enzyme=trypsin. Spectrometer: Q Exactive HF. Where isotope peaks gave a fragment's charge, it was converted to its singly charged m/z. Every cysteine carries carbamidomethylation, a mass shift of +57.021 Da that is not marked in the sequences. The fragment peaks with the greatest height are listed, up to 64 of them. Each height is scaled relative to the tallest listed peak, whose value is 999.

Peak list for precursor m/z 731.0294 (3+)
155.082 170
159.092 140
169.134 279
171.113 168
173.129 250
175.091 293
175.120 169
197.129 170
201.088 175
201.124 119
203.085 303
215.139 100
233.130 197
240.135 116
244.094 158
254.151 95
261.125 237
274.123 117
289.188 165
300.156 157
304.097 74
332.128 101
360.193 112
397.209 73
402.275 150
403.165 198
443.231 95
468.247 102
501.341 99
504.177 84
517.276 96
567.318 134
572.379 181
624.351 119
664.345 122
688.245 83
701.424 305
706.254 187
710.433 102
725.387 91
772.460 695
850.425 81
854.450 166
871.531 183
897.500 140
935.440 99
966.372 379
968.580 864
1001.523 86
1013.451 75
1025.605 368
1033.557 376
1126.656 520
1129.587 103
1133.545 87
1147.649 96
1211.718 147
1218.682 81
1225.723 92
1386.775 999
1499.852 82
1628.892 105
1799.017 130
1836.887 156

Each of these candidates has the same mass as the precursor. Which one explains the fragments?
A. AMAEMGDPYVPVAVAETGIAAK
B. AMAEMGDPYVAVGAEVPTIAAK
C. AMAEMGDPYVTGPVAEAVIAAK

C
b and y ion matches: 9 for A, 9 for B and 16 for C.

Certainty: confident, 99%
Peak annotations:
- 968.580: y10+
- 772.460: y8+
- 1126.656: y12+
- 966.372: b9+
- 1025.605: y11+
- 701.424: y7+
- 203.085: b2+
- 175.091: a2+
- 169.134: internal PV-CO
- 261.125: internal PY
- 403.165: b4+
- 233.130: internal PY-CO
- 706.254: b7+
- 871.531: y9+
- 572.379: y6+
- 201.088: internal AE
- 197.129: internal PV
- 155.082: internal GP
- 171.113: internal VA
- 289.188: y3+
- 300.156: internal VAE
- 402.275: y4+
- 567.318: internal PVAEAV
- 201.124: y2-NH3+
- 274.123: b3+
- 360.193: internal PYV
- 468.247: internal PVAEA
- 332.128: internal MAE
- 501.341: y5+
- 254.151: internal GPV
- 1225.723: y13+
- 688.245: b7-H2O+
- 304.097: internal MGD
- 397.209: internal PVAE